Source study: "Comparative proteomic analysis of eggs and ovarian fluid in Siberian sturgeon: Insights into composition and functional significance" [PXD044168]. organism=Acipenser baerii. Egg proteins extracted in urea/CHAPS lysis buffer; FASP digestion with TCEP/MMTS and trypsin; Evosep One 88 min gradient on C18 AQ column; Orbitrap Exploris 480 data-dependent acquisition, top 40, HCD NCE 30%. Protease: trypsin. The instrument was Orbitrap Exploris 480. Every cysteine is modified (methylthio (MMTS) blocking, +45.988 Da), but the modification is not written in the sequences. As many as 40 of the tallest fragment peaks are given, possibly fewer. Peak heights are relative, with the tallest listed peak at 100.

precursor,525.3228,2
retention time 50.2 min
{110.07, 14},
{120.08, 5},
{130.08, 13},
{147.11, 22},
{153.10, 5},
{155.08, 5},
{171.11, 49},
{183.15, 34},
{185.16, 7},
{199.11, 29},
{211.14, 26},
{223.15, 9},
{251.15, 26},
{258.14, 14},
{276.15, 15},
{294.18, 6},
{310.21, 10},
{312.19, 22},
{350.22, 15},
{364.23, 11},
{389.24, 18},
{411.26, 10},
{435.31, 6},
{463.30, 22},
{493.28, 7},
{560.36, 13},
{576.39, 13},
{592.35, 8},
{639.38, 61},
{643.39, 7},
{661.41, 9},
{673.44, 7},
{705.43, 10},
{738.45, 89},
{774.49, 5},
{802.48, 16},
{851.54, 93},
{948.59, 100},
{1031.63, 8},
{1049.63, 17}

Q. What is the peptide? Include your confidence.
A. TPLVLHIEK 0.99

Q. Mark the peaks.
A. Imm-H at 110.07, y1-NH3+ at 130.08, y1+ at 147.11, a2+ at 171.11, int. PL-CO at 183.15, b2+ at 199.11, int. PL at 211.14, int. LH-CO at 223.15, int. LH at 251.15, y2-H2O+ at 258.14, y2+ at 276.15, b3-H2O+ at 294.18, int. PLV at 310.21, b3+ at 312.19, int. VLH at 350.22, int. LHI at 364.23, y3+ at 389.24, b4+ at 411.26, int. LVLH at 463.30, int. LHIE at 493.28, int. PLVLH at 560.36, y5+ at 639.38, b6-H2O+ at 643.39, b6+ at 661.41, int. PLVLHI at 673.44, y6+ at 738.45, b7+ at 774.49, y7+ at 851.54, y8+ at 948.59, parent+ at 1049.63

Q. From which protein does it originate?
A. ZP-domain containing protein Ig-like domain-containing protein (AOXY_G4408, A0AAD8LT28, Acipenser oxyrinchus), residues 239 to 247.